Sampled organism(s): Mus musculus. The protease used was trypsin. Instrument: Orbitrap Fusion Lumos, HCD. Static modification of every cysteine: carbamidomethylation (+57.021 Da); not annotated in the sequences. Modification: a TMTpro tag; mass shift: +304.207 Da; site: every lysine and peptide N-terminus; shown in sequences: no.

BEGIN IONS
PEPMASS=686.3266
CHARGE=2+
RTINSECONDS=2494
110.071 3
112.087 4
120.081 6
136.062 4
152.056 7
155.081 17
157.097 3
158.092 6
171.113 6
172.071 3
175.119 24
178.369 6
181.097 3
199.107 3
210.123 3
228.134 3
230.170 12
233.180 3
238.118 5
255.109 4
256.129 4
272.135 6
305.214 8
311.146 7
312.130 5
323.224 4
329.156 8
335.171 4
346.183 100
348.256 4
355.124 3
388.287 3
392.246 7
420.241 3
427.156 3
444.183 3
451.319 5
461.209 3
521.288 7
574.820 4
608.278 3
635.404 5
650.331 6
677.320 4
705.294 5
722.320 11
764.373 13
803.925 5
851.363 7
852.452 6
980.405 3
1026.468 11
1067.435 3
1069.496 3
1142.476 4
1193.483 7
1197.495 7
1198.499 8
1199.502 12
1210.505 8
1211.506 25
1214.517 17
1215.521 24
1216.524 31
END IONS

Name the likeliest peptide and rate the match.
SEENFDGNR (confidence 99%)

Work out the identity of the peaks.
imm R-NH3 = 112.087, imm F = 120.081, y1-NH3 = 158.092, int GN = 172.071, y1 = 175.119, y2-NH3 = 272.135, whole tag = 305.214, y3-NH3 = 329.156, y3 = 346.183, b1 = 392.246, y4-NH3 = 444.183, y4 = 461.209, b2 = 521.288, y5 = 608.278, b3 = 650.331, precursor-H2O²⁺ = 677.320, y6-NH3 = 705.294, y6 = 722.320, b4 = 764.373, y7 = 851.363, y8 = 980.405, b6 = 1026.468

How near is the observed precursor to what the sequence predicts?
Calculated m/z: 686.3266; error: 0.0 ppm.